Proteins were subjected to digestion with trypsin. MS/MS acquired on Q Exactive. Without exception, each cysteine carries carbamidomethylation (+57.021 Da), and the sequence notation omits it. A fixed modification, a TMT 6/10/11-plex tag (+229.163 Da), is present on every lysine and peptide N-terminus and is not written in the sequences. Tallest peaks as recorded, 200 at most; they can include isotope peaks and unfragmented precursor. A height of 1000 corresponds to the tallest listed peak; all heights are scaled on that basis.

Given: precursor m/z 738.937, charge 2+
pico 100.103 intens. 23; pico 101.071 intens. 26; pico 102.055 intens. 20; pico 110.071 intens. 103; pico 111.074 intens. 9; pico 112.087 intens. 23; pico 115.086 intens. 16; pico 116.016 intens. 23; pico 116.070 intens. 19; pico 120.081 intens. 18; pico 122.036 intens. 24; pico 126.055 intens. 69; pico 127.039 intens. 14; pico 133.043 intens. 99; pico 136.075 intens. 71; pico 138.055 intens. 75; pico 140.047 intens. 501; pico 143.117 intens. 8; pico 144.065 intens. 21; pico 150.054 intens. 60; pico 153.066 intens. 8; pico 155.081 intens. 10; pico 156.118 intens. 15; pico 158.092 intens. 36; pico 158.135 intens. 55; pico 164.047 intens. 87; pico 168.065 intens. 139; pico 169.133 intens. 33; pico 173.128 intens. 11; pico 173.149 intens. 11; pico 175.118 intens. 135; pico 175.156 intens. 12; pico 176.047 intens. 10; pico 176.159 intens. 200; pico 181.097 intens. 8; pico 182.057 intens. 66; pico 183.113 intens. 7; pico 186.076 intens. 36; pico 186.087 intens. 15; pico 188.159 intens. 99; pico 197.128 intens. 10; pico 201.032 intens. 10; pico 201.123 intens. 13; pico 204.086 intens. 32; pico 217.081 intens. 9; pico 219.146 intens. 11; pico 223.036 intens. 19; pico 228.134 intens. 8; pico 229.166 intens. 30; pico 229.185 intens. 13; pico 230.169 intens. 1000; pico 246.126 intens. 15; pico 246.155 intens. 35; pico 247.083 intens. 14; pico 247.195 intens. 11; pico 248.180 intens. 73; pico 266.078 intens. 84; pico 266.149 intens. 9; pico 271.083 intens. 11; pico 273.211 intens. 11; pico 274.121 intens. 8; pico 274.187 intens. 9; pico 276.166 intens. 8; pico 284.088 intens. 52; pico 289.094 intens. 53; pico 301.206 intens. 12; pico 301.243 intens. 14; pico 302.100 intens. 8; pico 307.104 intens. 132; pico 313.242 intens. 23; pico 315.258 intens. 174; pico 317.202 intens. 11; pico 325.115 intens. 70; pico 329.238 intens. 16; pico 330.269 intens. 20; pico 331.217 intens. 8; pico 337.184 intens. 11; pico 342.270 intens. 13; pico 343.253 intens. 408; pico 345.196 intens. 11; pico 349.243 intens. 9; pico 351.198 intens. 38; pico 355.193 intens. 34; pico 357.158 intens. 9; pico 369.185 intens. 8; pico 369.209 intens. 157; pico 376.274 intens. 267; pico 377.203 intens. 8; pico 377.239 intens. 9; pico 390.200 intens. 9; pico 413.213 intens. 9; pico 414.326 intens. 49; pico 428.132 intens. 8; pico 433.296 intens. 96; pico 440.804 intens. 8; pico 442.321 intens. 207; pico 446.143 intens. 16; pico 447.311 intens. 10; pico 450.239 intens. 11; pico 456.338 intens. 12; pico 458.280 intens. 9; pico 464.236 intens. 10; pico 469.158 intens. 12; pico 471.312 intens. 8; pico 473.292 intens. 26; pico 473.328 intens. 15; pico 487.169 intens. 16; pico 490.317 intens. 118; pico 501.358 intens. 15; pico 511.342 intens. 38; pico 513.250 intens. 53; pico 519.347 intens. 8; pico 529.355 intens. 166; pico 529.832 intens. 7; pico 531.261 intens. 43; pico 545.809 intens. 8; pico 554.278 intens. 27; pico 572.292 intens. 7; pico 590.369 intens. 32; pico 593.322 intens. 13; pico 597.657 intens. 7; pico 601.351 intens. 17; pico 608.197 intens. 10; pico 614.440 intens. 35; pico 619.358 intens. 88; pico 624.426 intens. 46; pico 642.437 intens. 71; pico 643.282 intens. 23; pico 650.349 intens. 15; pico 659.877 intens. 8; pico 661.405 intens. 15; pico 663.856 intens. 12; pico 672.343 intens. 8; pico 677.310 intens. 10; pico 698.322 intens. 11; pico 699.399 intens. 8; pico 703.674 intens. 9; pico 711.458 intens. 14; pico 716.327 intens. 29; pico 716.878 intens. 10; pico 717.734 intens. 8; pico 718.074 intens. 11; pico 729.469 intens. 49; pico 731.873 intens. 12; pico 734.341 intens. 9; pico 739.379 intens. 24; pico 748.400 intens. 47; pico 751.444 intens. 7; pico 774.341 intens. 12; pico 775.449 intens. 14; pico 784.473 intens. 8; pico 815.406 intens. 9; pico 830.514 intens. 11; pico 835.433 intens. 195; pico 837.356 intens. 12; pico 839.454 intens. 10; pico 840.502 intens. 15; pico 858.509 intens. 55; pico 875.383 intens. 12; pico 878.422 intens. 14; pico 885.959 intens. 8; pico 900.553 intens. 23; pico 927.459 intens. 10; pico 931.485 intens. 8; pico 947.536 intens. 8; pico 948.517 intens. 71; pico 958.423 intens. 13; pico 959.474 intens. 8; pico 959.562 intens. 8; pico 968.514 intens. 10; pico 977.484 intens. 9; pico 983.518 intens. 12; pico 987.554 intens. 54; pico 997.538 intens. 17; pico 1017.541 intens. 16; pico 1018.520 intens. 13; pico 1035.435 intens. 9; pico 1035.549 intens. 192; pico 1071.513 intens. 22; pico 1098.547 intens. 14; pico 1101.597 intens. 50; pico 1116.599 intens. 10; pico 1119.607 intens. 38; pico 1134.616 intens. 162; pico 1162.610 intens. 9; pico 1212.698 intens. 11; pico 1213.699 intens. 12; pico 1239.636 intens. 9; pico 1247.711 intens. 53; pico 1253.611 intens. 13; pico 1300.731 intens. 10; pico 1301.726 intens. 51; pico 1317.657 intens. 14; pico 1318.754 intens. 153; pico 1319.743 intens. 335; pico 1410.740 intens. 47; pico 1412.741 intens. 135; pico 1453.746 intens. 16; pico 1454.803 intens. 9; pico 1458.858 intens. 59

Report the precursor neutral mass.
Neutral mass: 1475.859 Da; formula: (m/z − 1.00728) × 2.

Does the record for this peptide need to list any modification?
No.

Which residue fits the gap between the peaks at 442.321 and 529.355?
Delta = 87.034; match: serine (S) (residue mass 87.032).

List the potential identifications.
1. LVSISEENK [confident]

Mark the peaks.
imm. E: 102.06
tag ion: 230.17
a1: 315.26
b1: 343.25
y1: 376.27
a2: 414.33
b2: 442.32
y2-NH3: 473.29
y2: 490.32
a3: 501.36
b3-H2O: 511.34
b3: 529.36
y3-H2O: 601.35
a4: 614.44
y3: 619.36
b4-H2O: 624.43
b4: 642.44
b5-H2O: 711.46
b5: 729.47
y4: 748.40
a6: 830.51
y5: 835.43
b6-H2O: 840.50
b6: 858.51
y6-NH3: 931.49
y6: 948.52
a7: 959.56
b7: 987.55
y7-H2O: 1017.54
y7-NH3: 1018.52
y7: 1035.55
b8: 1101.60
y8-H2O: 1116.60
y8: 1134.62

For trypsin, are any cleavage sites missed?
Missed sites: 0.

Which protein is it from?
Malate dehydrogenase, cytoplasmic (NEMVEDRAFT_v1g90973, A7RRY2), residues 104 to 112.

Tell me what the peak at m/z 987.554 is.
Ion b7 is the peak at m/z 987.554: the first 7 residues (LVSISEE), charge 1+.